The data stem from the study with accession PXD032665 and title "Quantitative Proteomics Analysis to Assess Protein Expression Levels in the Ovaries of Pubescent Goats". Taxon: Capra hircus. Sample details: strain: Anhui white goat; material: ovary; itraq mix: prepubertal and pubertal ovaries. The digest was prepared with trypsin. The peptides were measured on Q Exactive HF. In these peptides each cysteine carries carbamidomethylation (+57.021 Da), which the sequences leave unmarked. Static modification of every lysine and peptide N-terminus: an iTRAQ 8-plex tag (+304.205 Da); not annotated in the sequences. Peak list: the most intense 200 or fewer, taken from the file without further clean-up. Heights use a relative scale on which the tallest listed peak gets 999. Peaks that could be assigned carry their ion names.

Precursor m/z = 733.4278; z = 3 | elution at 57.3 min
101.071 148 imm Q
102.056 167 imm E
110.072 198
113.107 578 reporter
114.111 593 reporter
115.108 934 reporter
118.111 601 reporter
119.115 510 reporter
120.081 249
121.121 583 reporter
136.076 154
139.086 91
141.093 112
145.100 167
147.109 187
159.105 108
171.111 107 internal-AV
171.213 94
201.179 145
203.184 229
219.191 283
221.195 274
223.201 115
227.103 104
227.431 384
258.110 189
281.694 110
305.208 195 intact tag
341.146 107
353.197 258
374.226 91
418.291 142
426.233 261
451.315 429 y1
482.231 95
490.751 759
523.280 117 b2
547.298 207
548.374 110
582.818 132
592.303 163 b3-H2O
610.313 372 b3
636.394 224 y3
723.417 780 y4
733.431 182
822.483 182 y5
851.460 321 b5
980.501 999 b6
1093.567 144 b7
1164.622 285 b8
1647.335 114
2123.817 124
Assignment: SMSIQELAVLVSGQK (prob. 99%)
Mods: only the fixed ones; Calculated mass: 2197.2602 Da; Intensity explained: 59%; Bond coverage: 10 of 14; Precursor neutral mass: 2197.262 Da